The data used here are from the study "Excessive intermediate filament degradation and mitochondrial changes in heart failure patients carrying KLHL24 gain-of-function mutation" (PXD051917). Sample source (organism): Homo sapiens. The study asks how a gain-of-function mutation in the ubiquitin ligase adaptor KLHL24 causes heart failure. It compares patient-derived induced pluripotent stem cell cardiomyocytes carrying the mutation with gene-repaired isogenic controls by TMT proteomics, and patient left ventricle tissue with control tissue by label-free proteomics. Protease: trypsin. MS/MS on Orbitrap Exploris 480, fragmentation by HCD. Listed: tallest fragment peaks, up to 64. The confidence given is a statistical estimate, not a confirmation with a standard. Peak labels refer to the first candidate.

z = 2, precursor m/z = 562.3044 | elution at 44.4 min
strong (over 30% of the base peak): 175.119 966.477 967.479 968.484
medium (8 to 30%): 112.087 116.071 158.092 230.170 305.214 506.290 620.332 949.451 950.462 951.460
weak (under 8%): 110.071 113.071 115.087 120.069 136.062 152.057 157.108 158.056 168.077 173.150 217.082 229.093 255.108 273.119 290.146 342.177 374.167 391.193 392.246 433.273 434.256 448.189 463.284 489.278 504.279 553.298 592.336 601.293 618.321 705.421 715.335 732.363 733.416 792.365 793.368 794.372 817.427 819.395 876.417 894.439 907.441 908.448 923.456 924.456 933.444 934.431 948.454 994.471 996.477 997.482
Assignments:
ion	m/z
y1+	175.119
b3+	620.332
y1-NH3+	158.092
immonium R-NH3	112.087
b2+	506.290
whole tag	305.214
b1+	392.246
y2+	290.146
y2-NH3+	273.119
b4+	733.416
y3-NH3+	374.167
y6-NH3+	715.335
y5+	618.321
y5-NH3+	601.293
y4+	504.279
p-H2O++	553.298
y3+	391.193
a3+	592.336
a4+	705.421
y6+	732.363
internal NNL	342.177
y1-H2O+	157.108
Candidate sequences:
1) (tmtpro)-SNNLTDR | very high
Modifications: a TMTpro tag on the N-terminus
Elemental formula: C39[13C]7H79N13[15N]2O17
Error: -1.0 ppm
Share of listed intensity explained: 39%
Bonds covered: 6 of 6
Protein: Histone-arginine methyltransferase CARM1 (CARM1, Q86X55)
Residues: 228-234
Species: Homo sapiens
Precursor neutral mass: 1122.594 Da